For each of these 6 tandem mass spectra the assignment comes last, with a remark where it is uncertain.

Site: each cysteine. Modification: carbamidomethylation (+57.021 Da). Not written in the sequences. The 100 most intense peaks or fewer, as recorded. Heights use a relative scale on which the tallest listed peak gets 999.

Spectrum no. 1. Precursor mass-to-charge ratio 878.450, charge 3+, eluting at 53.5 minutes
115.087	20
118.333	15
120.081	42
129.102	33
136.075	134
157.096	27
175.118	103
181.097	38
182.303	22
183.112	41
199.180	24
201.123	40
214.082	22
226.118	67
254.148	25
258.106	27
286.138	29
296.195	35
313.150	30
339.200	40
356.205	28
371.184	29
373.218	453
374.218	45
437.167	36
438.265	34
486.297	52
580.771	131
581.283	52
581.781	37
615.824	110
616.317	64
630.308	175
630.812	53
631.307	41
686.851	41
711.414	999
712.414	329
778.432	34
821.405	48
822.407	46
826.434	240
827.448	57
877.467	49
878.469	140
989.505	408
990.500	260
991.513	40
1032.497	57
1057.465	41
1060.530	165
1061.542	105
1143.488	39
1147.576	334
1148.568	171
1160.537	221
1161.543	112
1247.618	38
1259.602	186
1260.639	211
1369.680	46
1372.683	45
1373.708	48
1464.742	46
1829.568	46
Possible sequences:
- SGSVTTEQLQEVLLSAYDPQIPTR selected as M+1 (90%)
Formula: C114H186N30O41; Residues whose order the peaks leave open: S1-E11, P19-Q20, P22-T23
Fragment ions: y1 175.118, y3 373.218, y4 486.297, y6 711.414, y6 2+ 356.205, y7 826.434, y8 989.505, y9 1060.530, y10 1147.576, y11 1260.639, y12 1373.708, b11 1160.537, b12 1259.602, b13 1372.683, b3-H2O 214.082, b4-H2O 313.150, b11-NH3 1143.488, int. VT-H2O 183.112, int. VT 201.123, int. PQ 226.118, int. EQ 258.106, int. PQI 339.200, int. SAYD 437.167, immonium Y 136.075, y3 isotope 374.218, y6 isotope 712.414, y8 isotope 990.500, y9 isotope 1061.542, b11 isotope 1161.543

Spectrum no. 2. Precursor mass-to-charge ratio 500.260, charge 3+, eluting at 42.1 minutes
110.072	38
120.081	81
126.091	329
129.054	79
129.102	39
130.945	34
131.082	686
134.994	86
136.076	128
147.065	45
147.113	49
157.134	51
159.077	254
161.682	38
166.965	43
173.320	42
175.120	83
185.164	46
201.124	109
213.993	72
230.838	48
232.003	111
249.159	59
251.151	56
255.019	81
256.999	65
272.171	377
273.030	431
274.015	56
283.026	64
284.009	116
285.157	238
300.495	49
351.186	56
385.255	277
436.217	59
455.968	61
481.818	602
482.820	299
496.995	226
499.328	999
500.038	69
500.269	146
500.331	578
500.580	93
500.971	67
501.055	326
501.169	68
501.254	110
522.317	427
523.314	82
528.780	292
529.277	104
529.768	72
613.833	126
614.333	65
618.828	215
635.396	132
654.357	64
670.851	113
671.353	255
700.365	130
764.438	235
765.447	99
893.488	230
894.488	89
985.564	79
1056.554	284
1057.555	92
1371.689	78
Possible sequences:
- SANK(+42.01)YEEIHLPR (80%)
- (+42.01)-SANKYEEIHLPR (15%)
The doubt is over which residue is modified.
Fragment ions, assuming the first: y1 175.120, y2 272.171, y3 385.255, y4 522.317, y5 635.396, y6 764.438, y7 893.488, y8 1056.554, y8 2+ 528.780, y9 2+ 613.833, y10 2+ 670.851, b2 159.077, a2 131.082, int. IH 251.151, int. NK(+42.01) 285.157, immonium H 110.072, immonium K(ac)-NH3 126.091, immonium Y 136.076, y8 2+ isotope 529.277, y9 2+ isotope 614.333, y6 isotope 765.447, y7 isotope 894.488, y8 isotope 1057.555

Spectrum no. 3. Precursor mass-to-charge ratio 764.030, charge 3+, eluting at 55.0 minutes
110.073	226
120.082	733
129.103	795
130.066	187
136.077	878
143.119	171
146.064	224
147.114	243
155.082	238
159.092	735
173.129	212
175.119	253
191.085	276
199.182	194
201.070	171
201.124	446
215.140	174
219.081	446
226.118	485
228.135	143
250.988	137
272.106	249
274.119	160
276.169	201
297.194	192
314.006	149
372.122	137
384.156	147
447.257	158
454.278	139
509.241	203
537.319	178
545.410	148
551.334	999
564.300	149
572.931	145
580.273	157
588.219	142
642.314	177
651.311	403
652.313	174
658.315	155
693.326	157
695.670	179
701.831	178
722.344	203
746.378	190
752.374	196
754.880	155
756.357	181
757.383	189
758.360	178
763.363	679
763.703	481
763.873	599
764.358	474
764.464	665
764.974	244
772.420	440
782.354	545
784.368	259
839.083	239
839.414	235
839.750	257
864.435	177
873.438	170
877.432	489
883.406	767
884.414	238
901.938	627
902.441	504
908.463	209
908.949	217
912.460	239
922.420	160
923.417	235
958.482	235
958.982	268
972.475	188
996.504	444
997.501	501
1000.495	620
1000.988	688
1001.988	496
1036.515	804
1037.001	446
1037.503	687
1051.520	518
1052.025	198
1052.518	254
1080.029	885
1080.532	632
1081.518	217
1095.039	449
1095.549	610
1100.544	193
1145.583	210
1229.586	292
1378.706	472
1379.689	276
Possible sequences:
- MSAGQ(+0.98)ALDHPWVITMAAGSSMK (95%)
Formula: C98H156N26O31S3; Residues whose order the peaks leave open: A3-G4, Q5-H9, P10-V12, G18-M21
Fragment ions: y1 147.114, y5 509.241, y6 580.273, y7 651.311, y8 782.354, y9 883.406, y10 996.504, y13 1378.706, y18 2+ 972.475, y20 2+ 1036.515, y21 2+ 1080.029, b2 219.081, b14 2+ 754.880, y1-H2O 129.103, b2-H2O 201.070, b3-H2O 272.106, a2 191.085, p-NH3 3+ 758.360, immonium H 110.073, immonium W 159.092, y7 isotope 652.313, y9 isotope 884.414, y10 isotope 997.501, y21 2+ isotope 1080.532

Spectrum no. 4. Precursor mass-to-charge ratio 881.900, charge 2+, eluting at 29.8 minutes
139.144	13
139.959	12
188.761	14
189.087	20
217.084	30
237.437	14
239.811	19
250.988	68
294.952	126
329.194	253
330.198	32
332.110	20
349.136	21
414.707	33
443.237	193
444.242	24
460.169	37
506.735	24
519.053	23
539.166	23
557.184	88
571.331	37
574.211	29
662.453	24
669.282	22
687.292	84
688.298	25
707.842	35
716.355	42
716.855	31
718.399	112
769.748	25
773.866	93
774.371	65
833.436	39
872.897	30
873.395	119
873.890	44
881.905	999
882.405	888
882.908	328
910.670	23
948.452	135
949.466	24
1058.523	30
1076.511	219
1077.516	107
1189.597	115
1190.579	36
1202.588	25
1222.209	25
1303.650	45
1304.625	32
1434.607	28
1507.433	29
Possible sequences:
- SEDQNIQDDFKNPGR (99%)
Formula: C72H111N23O29; Residues whose order the peaks leave open: S1-E2, P13-R15
Fragment ions: y3 329.194, y4 443.237, y5 571.331, y6 718.399, y7 833.436, y8 948.452, y9 1076.511, y10 1189.597, y11 1303.650, y12 2+ 716.355, y13 2+ 773.866, b2 217.084, b3 332.110, b4 460.169, b5 574.211, b6 687.292, b12 1434.607, y12-NH3 2+ 707.842, b5-NH3 557.184, b6-H2O 669.282, a2 189.087, p-H2O 2+ 872.897, p-NH3 2+ 873.395, p 2+ 881.905, y3 isotope 330.198, y4 isotope 444.242, b6 isotope 688.298, y12 2+ isotope 716.855, y13 2+ isotope 774.371, p-NH3 2+ isotope 873.890, p 2+ isotope 882.405, p 2+ 2nd isotope 882.908, y9 isotope 1077.516

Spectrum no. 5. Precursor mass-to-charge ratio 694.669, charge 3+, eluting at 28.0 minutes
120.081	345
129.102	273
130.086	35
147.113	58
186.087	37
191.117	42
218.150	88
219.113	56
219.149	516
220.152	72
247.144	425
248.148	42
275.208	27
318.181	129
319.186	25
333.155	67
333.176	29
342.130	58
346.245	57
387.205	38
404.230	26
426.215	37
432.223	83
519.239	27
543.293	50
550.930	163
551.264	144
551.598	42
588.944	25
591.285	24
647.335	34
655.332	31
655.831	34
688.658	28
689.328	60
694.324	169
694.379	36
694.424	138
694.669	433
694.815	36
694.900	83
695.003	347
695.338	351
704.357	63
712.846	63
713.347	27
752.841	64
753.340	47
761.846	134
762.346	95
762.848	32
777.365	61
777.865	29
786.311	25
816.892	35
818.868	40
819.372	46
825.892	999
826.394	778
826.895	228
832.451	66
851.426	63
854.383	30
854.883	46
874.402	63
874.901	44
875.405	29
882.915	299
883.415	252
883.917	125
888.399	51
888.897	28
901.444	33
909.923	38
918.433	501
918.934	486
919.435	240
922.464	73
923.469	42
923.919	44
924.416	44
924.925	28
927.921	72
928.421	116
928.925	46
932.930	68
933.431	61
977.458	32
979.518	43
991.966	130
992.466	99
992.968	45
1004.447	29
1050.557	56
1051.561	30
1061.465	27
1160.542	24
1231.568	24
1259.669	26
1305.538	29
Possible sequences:
- VFANPEDCVAFGKGEN(+0.98)AKK (95%)
Formula: C91H140N24O30S; Residues whose order the peaks leave open: C8-V9, G12-K13, G14-N16
Fragment ions: y1 147.113, y2 275.208, y3 346.245, y6 647.335, y8 832.451, y9 979.518, y10 1050.557, y12 2+ 655.332, y13 2+ 712.846, y14 2+ 777.365, y15 2+ 825.892, y16 2+ 882.915, y16 3+ 588.944, y17 2+ 918.433, y18 2+ 991.966, b2 247.144, b3 318.181, b4 432.223, y1-H2O 129.102, y1-NH3 130.086, y15-H2O 2+ 816.892, y16-NH3 2+ 874.402, y17-NH3 2+ 909.923, a2 219.149, a4 404.230, p 3+ 694.669, int. AN 186.087, int. FA-CO 191.117, int. FA 219.113, int. FAN 333.155, int. PED 342.130, immonium F 120.081, a2 isotope 220.152, b2 isotope 248.148, b3 isotope 319.186, y12 2+ isotope 655.831, p 3+ isotope 695.003, p 3+ 2nd isotope 695.338, y13 2+ isotope 713.347, y14 2+ isotope 777.865, y15 2+ isotope 826.394, y15 2+ 2nd isotope 826.895, y16-NH3 2+ isotope 874.901, y16-NH3 2+ 2nd isotope 875.405, y16 2+ isotope 883.415, y16 2+ 2nd isotope 883.917, y17 2+ isotope 918.934, y17 2+ 2nd isotope 919.435, y18 2+ isotope 992.466, y18 2+ 2nd isotope 992.968, y10 isotope 1051.561

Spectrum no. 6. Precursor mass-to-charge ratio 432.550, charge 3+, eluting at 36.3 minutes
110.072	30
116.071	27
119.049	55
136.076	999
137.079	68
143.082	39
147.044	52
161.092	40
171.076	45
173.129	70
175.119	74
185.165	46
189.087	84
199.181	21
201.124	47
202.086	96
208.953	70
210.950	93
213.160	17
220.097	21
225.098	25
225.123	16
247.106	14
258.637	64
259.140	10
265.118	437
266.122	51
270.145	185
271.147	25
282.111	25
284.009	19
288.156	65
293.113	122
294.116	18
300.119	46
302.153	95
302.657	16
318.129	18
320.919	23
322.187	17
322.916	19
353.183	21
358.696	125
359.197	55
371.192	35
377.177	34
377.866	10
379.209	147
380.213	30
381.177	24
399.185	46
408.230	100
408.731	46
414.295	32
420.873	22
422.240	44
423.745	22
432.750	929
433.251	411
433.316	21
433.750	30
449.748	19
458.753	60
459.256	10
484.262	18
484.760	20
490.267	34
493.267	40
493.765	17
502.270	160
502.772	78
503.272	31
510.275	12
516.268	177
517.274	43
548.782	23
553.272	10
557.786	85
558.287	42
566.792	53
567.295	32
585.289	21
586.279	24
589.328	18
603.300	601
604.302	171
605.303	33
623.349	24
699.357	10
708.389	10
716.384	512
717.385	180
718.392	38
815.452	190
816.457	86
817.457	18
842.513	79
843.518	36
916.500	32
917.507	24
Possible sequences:
- YQ(+0.98)STVISHGFR (99%)
Formula: C58H86N16O18; Residues whose order the peaks leave open: none
Fragment ions: y1 175.119, y2 322.187, y3 379.209, y4 516.268, y4 2+ 258.637, y5 603.300, y5 2+ 302.153, y6 716.384, y6 2+ 358.696, y7 815.452, y7 2+ 408.230, y8 916.500, y8 2+ 458.753, y9 2+ 502.270, y10 2+ 566.792, b2 293.113, y5-H2O 585.289, y5-NH3 586.279, y6-NH3 699.357, y8-H2O 2+ 449.748, y9-H2O 2+ 493.267, y10-H2O 2+ 557.786, a2 265.118, int. ST-CO 161.092, int. ST-H2O 171.076, int. TV-CO 173.129, int. VI-CO 185.165, int. ST 189.087, int. TV 201.124, int. VI 213.160, int. SH 225.098, int. STV-H2O 270.145, int. STV 288.156, int. Q(+0.98)ST-H2O 300.119, int. Q(+0.98)ST 318.129, immonium H 110.072, immonium Y 136.076, immonium Y isotope 137.079, y4 2+ isotope 259.140, a2 isotope 266.122, int. STV-H2O isotope 271.147, b2 isotope 294.116, y5 2+ isotope 302.657, y6 2+ isotope 359.197, y3 isotope 380.213, y7 2+ isotope 408.731, y8 2+ isotope 459.256, y9-H2O 2+ isotope 493.765, y9 2+ isotope 502.772, y9 2+ 2nd isotope 503.272, y4 isotope 517.274, y10-H2O 2+ isotope 558.287, y10 2+ isotope 567.295, y5 isotope 604.302, y5 2nd isotope 605.303, y6 isotope 717.385, y6 2nd isotope 718.392, y7 isotope 816.457, y7 2nd isotope 817.457, y8 isotope 917.507

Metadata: The origin of the sample is Homo sapiens. For digestion, trypsin was used. Dissociation method: HCD.